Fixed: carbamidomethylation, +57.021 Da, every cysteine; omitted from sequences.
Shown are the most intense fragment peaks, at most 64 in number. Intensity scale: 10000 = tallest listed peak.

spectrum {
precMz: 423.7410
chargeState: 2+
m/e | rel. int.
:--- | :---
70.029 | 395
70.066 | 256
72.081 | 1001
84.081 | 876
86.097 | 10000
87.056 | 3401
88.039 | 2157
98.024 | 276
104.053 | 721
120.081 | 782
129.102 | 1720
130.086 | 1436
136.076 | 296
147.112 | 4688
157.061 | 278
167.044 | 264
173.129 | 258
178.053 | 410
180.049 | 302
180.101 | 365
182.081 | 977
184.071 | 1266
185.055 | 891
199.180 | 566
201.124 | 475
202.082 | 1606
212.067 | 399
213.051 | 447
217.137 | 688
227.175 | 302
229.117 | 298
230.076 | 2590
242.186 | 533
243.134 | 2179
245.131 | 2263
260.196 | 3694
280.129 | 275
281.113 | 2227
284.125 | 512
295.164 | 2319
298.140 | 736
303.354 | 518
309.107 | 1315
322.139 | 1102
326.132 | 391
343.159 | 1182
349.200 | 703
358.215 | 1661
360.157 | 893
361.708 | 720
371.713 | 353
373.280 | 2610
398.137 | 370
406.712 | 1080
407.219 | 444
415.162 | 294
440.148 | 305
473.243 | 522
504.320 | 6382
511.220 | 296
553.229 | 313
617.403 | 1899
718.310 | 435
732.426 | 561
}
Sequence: NN(deam)IMLLK [80%] / N(deam)NIMLLK [20%]
Labelled peaks under the best match: 84.081 = imm. K-NH3, 86.097 = imm. L/I, 87.056 = a(1), 104.053 = imm. M, 129.102 = y(1)-H2O, 130.086 = y(1)-NH3, 147.112 = y(1), 199.180 = LL-CO internal, 201.124 = N(deam)I-CO internal, 202.082 = a(2), 212.067 = b(2)-H2O, 213.051 = b(2)-NH3, 217.137 = IM-CO internal, 227.175 = LL internal, 229.117 = N(deam)I internal, 230.076 = b(2), 242.186 = y(2)-H2O, 245.131 = IM internal, 260.196 = y(2), 326.132 = b(3)-NH3, 343.159 = b(3), 358.215 = IML internal, 360.157 = N(deam)IM internal, 373.280 = y(3), 473.243 = N(deam)IML internal, 504.320 = y(4), 617.403 = y(5), 732.426 = y(6)

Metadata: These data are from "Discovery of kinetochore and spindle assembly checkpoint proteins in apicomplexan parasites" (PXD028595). The sample was sourced from Plasmodium berghei anka. Experimental condition: strain: ANKA; extract: immunoprecipitation (on-bead digest). Tandem mass spectra were obtained on Q Exactive HF.